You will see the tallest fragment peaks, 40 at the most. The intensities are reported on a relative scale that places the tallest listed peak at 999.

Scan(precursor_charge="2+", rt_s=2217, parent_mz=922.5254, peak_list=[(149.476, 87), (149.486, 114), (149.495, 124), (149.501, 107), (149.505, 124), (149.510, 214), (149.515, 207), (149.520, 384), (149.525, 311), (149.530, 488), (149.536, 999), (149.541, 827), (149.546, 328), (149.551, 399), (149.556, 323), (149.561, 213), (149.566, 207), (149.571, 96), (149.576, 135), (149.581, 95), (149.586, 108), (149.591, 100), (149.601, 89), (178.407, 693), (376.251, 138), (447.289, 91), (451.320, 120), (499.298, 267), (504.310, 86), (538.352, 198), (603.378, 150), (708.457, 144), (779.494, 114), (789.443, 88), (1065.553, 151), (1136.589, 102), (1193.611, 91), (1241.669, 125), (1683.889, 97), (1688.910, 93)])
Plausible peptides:
* [TMTpro]-AAGVGEFEAGISK[TMTpro], probability 99%
Precursor mass error: +1.4 ppm | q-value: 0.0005 | Observed mass: 1843.036 Da | Specificity: one end was not made by the enzyme | Residues whose order the peaks leave open: G5-E6, F7-E8
Ion assignments:
b1	376.251
b2	447.289
y1	451.320
b3	504.310
y2	538.352
b4	603.378
y4	708.457
y5	779.494
b6	789.443
b8	1065.553
b9	1136.589
b10	1193.611
y9	1241.669

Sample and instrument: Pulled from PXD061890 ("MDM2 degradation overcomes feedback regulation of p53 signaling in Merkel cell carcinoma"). The origin of the sample is Homo sapiens. The digest was prepared with trypsin. Precursors were fragmented using HCD; instrument: Orbitrap Fusion Lumos.